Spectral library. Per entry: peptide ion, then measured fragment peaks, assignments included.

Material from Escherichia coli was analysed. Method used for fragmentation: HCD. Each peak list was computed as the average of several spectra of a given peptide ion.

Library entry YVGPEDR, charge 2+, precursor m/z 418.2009
127.087:50[GP-CO internal]  129.103:17  135.991:20  136.076:999[imm Y]  136.156:13  143.118:37  155.081:47[GP internal]  158.093:34[y1-NH3]
171.113:12  175.119:285[y1]  190.123:40  215.114:13  227.102:13[PE internal]  235.144:554[a2]  258.625:55[y4²⁺]  263.139:44[b2]
273.120:18[y2-NH3]  284.124:25[GPE internal]  287.135:13[y5²⁺]  290.146:145[y2]  341.662:17  399.151:26[GPED internal]  401.176:16[y3-H2O]  499.216:16[y4-NH3]
516.241:74[y4]  534.272:14  538.228:13  555.254:23[y5-H2O]  556.237:75[y5-NH3]  573.263:697[y5]  672.332:105[y6]
Confidence in the match: high, 99%